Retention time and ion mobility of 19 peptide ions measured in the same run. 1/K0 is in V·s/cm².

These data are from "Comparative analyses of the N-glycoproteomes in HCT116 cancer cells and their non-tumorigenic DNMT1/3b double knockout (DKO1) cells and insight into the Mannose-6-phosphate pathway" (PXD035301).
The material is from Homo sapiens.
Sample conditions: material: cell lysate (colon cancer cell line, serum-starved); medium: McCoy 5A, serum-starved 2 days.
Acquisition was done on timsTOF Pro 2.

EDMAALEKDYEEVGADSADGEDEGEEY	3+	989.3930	69.4	0.983
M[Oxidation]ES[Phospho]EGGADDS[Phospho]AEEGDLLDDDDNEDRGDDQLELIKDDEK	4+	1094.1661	69.9	0.940
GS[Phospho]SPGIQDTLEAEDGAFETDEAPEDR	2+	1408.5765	72.0	1.341
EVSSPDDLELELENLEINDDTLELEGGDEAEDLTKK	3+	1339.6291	95.2	1.186
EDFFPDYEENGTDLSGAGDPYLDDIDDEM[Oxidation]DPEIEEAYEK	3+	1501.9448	92.5	1.188
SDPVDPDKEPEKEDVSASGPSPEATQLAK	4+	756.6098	38.6	0.853
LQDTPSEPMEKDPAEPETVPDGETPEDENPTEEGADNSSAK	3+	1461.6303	48.7	1.174
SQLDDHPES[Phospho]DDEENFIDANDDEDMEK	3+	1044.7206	55.7	0.992
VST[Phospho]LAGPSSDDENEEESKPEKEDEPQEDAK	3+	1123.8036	29.1	1.028
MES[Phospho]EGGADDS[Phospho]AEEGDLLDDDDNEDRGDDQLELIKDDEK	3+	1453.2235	71.1	1.160
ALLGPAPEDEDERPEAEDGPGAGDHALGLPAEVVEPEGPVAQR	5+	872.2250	71.0	1.079
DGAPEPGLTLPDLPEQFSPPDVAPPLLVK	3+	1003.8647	98.3	1.015
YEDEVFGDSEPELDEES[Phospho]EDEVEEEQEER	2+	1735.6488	68.4	1.429
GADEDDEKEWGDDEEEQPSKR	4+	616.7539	20.6	0.832
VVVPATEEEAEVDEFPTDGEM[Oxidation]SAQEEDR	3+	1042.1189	61.7	1.035
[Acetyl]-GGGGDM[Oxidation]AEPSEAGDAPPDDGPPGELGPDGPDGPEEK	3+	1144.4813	41.3	1.039
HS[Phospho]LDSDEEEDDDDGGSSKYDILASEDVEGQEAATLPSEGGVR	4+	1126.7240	68.5	0.983
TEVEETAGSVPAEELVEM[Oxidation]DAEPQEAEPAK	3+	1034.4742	62.7	1.018
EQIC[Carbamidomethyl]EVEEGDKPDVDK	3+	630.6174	27.7	0.884